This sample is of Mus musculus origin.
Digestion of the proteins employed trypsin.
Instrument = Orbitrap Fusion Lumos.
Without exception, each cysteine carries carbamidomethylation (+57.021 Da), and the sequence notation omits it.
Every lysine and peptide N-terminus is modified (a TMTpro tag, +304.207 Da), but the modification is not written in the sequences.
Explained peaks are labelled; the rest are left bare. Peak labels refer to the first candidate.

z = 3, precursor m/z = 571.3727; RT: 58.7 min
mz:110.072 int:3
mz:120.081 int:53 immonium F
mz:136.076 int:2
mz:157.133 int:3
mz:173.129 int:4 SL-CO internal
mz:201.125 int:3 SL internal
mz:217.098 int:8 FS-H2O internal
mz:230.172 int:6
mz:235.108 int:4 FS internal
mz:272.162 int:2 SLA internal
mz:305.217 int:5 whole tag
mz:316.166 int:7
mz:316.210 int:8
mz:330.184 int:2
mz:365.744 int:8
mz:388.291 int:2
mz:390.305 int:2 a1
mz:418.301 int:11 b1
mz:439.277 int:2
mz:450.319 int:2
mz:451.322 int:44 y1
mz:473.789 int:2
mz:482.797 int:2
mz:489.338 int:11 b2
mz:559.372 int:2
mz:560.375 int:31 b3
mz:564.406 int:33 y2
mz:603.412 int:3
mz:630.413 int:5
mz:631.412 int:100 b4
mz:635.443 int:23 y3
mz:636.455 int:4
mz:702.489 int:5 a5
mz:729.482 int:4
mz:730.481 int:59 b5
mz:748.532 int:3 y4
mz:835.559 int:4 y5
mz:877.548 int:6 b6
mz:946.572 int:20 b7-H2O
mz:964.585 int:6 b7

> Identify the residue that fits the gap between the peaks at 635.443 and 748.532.
They sit 113.089 apart, and that matches leucine or isoleucine (L/I) (residue mass 113.084).

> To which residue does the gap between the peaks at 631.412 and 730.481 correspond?
The interval measures 99.069 and matches valine (V), residue mass 99.068.

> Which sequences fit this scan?
LAAAVFSLAIK, 0.99

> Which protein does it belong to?
Outer mitochondrial transmembrane helix translocase (Atad1, Q9D5T0), residues 173 to 183.

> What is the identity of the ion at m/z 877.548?
m/z 877.548 is labelled b6, which refers to the first 6 residues (LAAAVF), charge 1+.

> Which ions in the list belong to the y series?
y1, y2, y3, y4 and y5.

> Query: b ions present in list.
b1, b2, b3, b4, b5, b6 and b7.